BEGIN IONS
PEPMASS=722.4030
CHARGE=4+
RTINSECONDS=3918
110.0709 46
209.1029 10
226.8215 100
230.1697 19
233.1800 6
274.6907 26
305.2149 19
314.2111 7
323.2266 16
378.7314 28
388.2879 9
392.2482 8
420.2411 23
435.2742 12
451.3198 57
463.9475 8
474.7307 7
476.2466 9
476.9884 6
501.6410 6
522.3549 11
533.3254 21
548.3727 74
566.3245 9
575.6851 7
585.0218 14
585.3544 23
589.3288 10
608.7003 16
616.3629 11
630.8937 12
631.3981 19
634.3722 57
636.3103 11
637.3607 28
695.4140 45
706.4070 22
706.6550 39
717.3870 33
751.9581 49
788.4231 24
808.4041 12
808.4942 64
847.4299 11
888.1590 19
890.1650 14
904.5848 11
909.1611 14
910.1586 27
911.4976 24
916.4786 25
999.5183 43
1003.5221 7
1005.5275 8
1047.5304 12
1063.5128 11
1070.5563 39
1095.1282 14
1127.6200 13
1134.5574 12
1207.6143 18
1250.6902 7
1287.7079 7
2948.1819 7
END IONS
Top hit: [+304.2071]-DLTPPK[+304.2071]EILHAM[+15.9949]QAQITAER
P(correct): 0.99
Modifications: a TMTpro tag on the N-terminus, a TMTpro tag on K6 and oxidation on M12
Elemental formula: C114[13C]14H214N30[15N]4O38S
Calculated mass: 2885.5930 Da
Intensity explained: 53%
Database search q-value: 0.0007
From protein: Putative membrane protein with protease subunit (Bd2675, Q6MJU3)
Position in protein: 166-185
Precursor neutral mass: 2885.583 Da
What each peak is: {"immonium H": 110.0709, "cleaved tag": 305.2149, "a1": 392.2482, "b1": 420.2411, "int ILHA": 435.2742, "y4": 476.2466, "b2": 533.3254, "b10^3": 585.0218, "b10^3 iso1": 585.3544, "y5": 589.3288, "b11^3": 608.7003, "b3-18": 616.3629, "b6^2": 630.8937, "b6^2 iso1": 631.3981, "b3": 634.3722, "y11^2": 636.3103, "b7^2": 695.4140, "precursor-64^4": 706.4070, "precursor-64^4 iso1": 706.6550, "y6": 717.3870, "b8^2": 751.9581, "y7": 788.4231, "b9^2": 808.4942, "y8": 916.4786, "y9-64": 999.5183, "y9": 1063.5128, "y10-64": 1070.5563, "y10": 1134.5574, "y11-64": 1207.6143}

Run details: The specimen is from Bdellovibrio bacteriovorus HD100. Sample details: strain: HD100 and K-12 MG1655; material: cell pellet; genotype: wild type; medium: Ca/HEPES buffer. The digest was prepared with trypsin. The data come from Orbitrap Fusion Lumos.